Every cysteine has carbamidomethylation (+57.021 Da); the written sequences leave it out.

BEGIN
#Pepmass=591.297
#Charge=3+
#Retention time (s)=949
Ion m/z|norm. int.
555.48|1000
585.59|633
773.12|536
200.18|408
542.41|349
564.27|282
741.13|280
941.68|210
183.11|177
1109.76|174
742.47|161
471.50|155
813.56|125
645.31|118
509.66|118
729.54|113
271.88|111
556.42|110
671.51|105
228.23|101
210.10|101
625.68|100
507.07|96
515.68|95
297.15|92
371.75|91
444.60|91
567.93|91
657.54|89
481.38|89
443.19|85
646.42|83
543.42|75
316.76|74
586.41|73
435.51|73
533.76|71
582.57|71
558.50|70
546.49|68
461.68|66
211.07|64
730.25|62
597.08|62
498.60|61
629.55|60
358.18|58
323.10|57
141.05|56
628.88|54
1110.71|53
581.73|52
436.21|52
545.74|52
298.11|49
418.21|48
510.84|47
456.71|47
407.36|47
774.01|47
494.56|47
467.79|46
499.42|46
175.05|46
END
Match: QVSGSGM[+15.9949]PAGAAAEPAKRA
How sure: 99%
Modified residues: oxidation on M7; Bonds covered: 11 of 18; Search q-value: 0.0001; Measured neutral mass: 1770.869 Da
Ions assigned: 555.48 -> y12^2, 585.59 -> precursor-H2O^3, 773.12 -> y17^2, 200.18 -> a2, 542.41 -> y5, 941.68 -> y10, 1109.76 -> y12, 742.47 -> y7, 471.50 -> y10^2 or b11-H2O^2, 813.56 -> y8, 645.31 -> b7-H2O, 729.54 -> y16^2, 271.88 -> y5^2, 671.51 -> y6, 228.23 -> b2, 507.07 -> y11^2 or b12-H2O^2, 515.68 -> b12^2 or y17^3, 297.15 -> b3-H2O, 371.75 -> y7^2 or b8-H2O^2, 444.60 -> b10^2, 657.54 -> y14^2, 443.19 -> y9^2, 543.42 -> y5 iso1, 546.49 -> y12-H2O^2, 628.88 -> y13^2, 1110.71 -> y12 iso1

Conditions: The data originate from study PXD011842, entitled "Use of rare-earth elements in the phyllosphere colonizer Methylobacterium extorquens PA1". The specimen is from Methylorubrum extorquens PA1. The sample: strain: PA1; material: bacterial cells. Proteins were cut into peptides with trypsin. The instrument was Orbitrap Fusion, and the fragmentation method was HCD. Fragment m/z values are accurate only to about 0.5.